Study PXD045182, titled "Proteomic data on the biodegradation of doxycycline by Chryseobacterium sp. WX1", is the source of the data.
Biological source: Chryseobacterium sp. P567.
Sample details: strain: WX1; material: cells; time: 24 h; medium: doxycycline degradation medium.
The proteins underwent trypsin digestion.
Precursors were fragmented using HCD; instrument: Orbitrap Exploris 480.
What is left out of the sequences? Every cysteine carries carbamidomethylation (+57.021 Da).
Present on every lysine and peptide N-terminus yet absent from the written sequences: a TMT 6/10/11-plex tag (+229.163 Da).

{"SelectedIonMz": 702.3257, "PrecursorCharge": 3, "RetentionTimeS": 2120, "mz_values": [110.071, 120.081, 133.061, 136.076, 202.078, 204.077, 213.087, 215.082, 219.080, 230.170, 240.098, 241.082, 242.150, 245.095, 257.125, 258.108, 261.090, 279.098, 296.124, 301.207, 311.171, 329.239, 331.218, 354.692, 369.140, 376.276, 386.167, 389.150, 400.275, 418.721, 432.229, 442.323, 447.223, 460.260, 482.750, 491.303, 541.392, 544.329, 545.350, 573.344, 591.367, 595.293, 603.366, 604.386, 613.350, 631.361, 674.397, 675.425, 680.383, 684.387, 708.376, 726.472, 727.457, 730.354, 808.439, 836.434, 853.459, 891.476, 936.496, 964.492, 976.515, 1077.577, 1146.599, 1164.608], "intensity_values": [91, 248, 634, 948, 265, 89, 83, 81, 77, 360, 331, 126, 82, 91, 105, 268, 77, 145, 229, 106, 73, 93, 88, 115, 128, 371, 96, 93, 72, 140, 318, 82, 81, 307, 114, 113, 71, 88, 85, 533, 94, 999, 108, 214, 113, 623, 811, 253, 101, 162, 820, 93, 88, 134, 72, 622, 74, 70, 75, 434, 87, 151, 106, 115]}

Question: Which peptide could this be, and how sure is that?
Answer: SDYLQQLSMEQEQYN
How sure: high, 99%

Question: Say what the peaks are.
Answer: 133.06: y1, 136.08: imm. Y, 230.17: tag ion, 279.10: y2-NH3, 296.12: y2, 386.17: internal-QEQ, 389.15: internal-MEQ, 432.23: b2, 595.29: b3, 680.38: a4, 708.38: b4, 808.44: a5, 836.43: b5, 936.50: a6, 964.49: b6, 1077.58: b7, 1146.60: b8-H2O, 1164.61: b8

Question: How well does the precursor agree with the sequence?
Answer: A theoretical m/z of 702.3280 puts the error at -3.3 ppm.

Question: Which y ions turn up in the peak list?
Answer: y1 and y2.

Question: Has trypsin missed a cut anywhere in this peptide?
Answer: None present.